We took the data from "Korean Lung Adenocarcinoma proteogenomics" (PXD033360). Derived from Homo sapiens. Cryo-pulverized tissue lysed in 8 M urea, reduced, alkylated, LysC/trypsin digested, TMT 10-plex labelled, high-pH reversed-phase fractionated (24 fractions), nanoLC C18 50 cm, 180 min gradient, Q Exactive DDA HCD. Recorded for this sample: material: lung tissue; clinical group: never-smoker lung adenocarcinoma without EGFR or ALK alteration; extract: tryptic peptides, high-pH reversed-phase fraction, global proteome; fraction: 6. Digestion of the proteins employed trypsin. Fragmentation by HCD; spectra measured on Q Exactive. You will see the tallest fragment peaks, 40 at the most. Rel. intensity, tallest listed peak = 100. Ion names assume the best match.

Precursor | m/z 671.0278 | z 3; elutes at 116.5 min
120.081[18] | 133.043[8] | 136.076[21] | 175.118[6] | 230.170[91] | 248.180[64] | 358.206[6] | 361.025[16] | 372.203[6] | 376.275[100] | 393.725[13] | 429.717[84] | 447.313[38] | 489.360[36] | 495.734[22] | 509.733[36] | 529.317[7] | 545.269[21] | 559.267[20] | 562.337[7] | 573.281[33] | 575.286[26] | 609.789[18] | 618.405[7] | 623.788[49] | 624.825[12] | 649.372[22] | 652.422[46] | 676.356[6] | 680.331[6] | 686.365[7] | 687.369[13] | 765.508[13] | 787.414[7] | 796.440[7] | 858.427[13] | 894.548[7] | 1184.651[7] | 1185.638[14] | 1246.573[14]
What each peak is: {"y1": 376.275, "whole tag": 230.170, "b5²⁺": 429.717, "b8²⁺": 623.788, "y3": 652.422, "b6²⁺": 509.733, "y2": 489.360, "immonium Y": 136.076, "b7²⁺": 559.267, "b8": 1246.573, "y4": 765.508, "b5": 858.427, "immonium C(cam)": 133.043, "y5": 894.548, "b4²⁺": 372.203, "b9²⁺": 680.331}
Proposed peptide: [TMT6plex]-RNNEDC[Carbamidomethyl]VEIYIK[TMT6plex], firm, 99%
PTMs: a TMT 6/10/11-plex tag on the N-terminus, carbamidomethylation on C6 and a TMT 6/10/11-plex tag on K12; Chemical formula: C81[13C]8H145N21[15N]2O27S; Monoisotopic mass: 2010.0610 Da; Precursor error: +0.3 ppm; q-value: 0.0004; Source protein: P-selectin (SELP, P16109); Taxon: Homo sapiens; Measured neutral mass: 2010.062 Da